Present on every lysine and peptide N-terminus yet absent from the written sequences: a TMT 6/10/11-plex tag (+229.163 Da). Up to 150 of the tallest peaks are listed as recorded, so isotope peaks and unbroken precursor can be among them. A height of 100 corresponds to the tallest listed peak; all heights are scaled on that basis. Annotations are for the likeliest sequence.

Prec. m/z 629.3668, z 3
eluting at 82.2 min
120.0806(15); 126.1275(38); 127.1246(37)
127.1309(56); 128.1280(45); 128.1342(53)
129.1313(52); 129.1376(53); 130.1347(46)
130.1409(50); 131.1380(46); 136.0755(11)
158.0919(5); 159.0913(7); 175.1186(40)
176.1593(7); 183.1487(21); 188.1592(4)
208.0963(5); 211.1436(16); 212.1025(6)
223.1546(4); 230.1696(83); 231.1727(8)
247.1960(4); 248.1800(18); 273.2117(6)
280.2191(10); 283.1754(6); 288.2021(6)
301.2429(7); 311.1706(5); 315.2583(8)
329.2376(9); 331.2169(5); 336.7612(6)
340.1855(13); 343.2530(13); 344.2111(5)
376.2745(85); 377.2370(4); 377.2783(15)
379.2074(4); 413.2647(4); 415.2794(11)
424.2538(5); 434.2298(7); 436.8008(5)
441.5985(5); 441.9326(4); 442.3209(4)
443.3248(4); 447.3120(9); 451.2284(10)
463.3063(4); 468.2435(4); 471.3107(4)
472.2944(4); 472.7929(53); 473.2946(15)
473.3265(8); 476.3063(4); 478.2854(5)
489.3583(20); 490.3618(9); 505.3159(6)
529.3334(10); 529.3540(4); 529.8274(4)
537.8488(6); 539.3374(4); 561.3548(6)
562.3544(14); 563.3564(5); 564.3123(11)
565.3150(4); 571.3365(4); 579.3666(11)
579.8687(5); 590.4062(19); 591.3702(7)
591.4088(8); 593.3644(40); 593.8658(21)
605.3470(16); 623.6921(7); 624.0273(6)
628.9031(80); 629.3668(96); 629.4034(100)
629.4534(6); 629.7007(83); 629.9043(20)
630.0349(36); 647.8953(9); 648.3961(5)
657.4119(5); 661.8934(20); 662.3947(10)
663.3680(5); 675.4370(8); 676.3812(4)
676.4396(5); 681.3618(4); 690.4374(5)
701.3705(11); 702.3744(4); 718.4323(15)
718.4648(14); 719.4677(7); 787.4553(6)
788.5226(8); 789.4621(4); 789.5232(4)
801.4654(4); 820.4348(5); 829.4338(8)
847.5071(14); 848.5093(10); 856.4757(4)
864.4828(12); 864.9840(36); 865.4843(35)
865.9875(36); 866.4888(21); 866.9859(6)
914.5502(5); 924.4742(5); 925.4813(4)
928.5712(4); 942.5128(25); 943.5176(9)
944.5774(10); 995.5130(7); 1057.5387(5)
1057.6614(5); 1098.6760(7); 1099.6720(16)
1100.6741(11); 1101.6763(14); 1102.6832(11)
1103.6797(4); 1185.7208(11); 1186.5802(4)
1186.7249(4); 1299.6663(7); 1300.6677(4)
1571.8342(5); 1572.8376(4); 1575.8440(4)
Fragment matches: [(175.1186, "y1"), (451.2284, "y3"), (564.3123, "y4"), (701.3705, "y5"), (829.4338, "y6"), (942.5128, "y7"), (1057.5387, "y8"), (1186.5802, "y9"), (1299.6663, "y10"), (415.2794, "b3(2+)"), (944.5774, "b4"), (472.7929, "b4(2+)"), (1057.6614, "b5"), (529.3334, "b5(2+)"), (1185.7208, "b6"), (593.3644, "b6(2+)"), (661.8934, "b7(2+)"), (718.4323, "b8(2+)"), (158.0919, "y1-NH3"), (623.6921, "parent-NH3(3+)"), (629.3668, "parent(3+)"), (379.2074, "internal-LQH"), (120.0806, "immonium F"), (230.1696, "intact tag"), (126.1275, "reporter"), (127.1246, "reporter"), (127.1309, "reporter"), (128.1280, "reporter"), (128.1342, "reporter"), (129.1313, "reporter"), (129.1376, "reporter"), (130.1347, "reporter"), (130.1409, "reporter"), (131.1380, "reporter"), (231.1727, "intact tag+i"), (473.2946, "b4(2+)+i"), (565.3150, "y4+i"), (593.8658, "b6(2+)+i"), (624.0273, "parent-NH3(3+)+i"), (629.7007, "parent(3+)+i"), (630.0349, "parent(3+)+2i"), (662.3947, "b7(2+)+i"), (702.3744, "y5+i"), (943.5176, "y7+i"), (1186.7249, "b6+i"), (1300.6677, "y10+i")]
Putative IDs: {"KLEDLQHIFER": 0.99}
Calculated monoisotopic mass: 1885.0827 Da; Error: -2.2 ppm; Backbone bonds with an ion: 9 of 10; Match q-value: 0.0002; Protein match: RNA helicase aquarius (salsa, Q7KSN8); Protein positions: 1169-1179; Order not shown by the fragments: F9-E10

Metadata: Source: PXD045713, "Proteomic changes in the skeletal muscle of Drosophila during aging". The sample originates from Drosophila melanogaster. Conditions of this sample: run type: fraction series; strain: w1118; material: thorax (skeletal muscle), male; mixed conditions: age 1 week and 8 weeks; fraction: 2. Digest: trypsin. Peptides were fragmented with HCD and the spectra were recorded on Orbitrap Fusion.